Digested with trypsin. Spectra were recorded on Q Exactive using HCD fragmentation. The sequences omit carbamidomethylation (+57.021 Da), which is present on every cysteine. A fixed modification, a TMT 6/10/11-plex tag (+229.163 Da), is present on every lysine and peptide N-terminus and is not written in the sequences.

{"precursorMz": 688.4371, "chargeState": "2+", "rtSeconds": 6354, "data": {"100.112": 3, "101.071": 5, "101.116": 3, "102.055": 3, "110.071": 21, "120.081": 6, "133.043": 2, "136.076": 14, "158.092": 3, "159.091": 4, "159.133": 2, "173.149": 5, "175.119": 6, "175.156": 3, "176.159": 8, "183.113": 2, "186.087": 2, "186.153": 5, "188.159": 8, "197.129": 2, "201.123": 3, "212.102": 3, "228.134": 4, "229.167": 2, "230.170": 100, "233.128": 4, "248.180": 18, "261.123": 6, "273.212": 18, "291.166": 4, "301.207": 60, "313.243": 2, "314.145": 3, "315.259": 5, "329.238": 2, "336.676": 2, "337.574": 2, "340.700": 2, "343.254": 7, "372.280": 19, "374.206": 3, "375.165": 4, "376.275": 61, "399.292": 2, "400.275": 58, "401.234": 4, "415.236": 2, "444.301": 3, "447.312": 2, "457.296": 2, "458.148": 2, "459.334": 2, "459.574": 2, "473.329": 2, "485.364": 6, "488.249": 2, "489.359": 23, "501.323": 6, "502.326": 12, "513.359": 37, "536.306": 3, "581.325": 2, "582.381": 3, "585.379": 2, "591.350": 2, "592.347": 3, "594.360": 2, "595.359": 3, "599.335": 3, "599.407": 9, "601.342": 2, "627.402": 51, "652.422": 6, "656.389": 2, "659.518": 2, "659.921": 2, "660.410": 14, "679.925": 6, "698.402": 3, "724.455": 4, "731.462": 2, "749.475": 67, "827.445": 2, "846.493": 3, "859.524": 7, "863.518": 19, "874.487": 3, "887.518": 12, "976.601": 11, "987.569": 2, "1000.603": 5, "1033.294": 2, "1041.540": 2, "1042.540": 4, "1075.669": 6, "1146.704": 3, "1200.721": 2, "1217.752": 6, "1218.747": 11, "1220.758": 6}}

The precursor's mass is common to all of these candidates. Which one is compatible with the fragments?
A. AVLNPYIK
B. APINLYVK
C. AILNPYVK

A fits best.

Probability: 99%
Peak assignments: immonium Y 136.076 | NP internal 212.102 | LN internal 228.134 | cleaved tag 230.170 | PY-CO internal 233.128 | PY internal 261.123 | a1 273.212 | b1 301.207 | a2 372.280 | PYI internal 374.206 | NPY internal 375.165 | y1 376.275 | b2 400.275 | a3 485.364 | LNPY internal 488.249 | y2 489.359 | b3 513.359 | a4 599.407 | b4 627.402 | y3 652.422 | precursor-NH3++ 679.925 | b5 724.455 | y4-H2O 731.462 | y4 749.475 | y5-NH3 846.493 | a6 859.524 | y5 863.518 | b6 887.518 | y6 976.601 | b7 1000.603 | y7 1075.669